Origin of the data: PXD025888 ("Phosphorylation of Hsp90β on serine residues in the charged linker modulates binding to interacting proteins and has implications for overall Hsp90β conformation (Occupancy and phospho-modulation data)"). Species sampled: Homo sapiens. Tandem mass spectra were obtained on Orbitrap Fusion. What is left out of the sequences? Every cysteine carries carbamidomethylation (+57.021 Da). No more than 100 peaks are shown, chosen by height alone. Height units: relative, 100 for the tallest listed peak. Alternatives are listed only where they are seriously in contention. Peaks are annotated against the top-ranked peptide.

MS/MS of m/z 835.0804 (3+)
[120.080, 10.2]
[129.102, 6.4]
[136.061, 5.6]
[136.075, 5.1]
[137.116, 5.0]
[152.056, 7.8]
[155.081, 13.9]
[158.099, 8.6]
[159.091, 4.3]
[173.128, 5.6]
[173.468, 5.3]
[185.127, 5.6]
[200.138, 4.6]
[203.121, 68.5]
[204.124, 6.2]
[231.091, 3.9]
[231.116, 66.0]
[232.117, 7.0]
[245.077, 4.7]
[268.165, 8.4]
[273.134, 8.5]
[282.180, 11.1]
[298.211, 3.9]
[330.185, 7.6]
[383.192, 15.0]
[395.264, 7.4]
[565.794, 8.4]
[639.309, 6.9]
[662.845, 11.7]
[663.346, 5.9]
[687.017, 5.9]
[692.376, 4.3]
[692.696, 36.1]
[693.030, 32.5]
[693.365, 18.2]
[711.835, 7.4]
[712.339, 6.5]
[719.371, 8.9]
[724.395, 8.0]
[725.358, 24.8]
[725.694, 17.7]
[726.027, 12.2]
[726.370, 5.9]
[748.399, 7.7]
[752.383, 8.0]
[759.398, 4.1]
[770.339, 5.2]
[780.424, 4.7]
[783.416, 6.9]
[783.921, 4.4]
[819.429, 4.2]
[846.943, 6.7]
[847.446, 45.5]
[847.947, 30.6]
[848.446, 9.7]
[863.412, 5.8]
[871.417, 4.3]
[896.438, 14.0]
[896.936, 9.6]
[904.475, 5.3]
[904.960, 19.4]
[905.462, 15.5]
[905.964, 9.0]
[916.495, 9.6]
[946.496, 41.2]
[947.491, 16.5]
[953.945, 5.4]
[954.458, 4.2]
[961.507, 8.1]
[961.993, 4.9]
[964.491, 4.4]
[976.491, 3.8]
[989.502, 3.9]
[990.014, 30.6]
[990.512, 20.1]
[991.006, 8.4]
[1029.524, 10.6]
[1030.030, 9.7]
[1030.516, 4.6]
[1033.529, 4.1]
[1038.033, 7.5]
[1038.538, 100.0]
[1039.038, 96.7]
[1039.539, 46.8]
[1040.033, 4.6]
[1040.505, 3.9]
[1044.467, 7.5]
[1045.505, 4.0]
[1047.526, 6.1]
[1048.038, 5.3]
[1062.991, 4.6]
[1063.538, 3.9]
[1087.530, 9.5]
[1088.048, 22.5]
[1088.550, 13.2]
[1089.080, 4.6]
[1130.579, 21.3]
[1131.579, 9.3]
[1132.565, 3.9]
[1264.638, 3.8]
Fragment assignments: y1 = 185.127, y2 = 282.180, y3 = 395.264, y6 = 780.424, y8 = 1044.467, y11^2 = 711.835, y15^2 = 896.438, y16^2 = 953.945, y19^2 = 1087.530, y19^3 = 725.358, b2 = 231.116, b3 = 330.185, y8-H3PO4 = 946.496, y11-H3PO4^2 = 662.845, y13-H3PO4^2 = 783.416, y15-H3PO4^2 = 847.446, y16-H3PO4^2 = 904.960, y17-H3PO4^2 = 961.507, y18-H3PO4^2 = 990.014, y19-H3PO4^2 = 1038.538, a2 = 203.121, int PG = 155.081, int PGL = 268.165, int PGLD = 383.192, a2 iso1 = 204.124, b2 iso1 = 232.117, y11-H3PO4^2 iso1 = 663.346, y11^2 iso1 = 712.339, y19^3 iso1 = 725.694, y19^3 iso2 = 726.027, y19^3 iso3 = 726.370, y13-H3PO4^2 iso1 = 783.921, y15-H3PO4^2 iso1 = 847.947, y15-H3PO4^2 iso2 = 848.446, y15^2 iso1 = 896.936, y16-H3PO4^2 iso1 = 905.462, y16-H3PO4^2 iso2 = 905.964, y8-H3PO4 iso1 = 947.491, y16^2 iso1 = 954.458, y17-H3PO4^2 iso1 = 961.993, y18-H3PO4^2 iso1 = 990.512, y18-H3PO4^2 iso2 = 991.006, y19-H3PO4^2 iso1 = 1039.038, y19-H3PO4^2 iso2 = 1039.539, y19-H3PO4^2 iso3 = 1040.033, y19^2 iso1 = 1088.048, y19^2 iso2 = 1088.550
Peptide: MVVPGLDGAQIPR(+10)DPS(ph)QQELPR(+10)
Certainty: 0.99
Modifications: a heavy SILAC label on R13, phosphorylation on S16 and a heavy SILAC label on R22; Theoretical neutral mass: 2502.2205 Da; Mass error: -0.4 ppm; Backbone bonds with an ion: 10 of 21; Precursor neutral mass: 2502.219 Da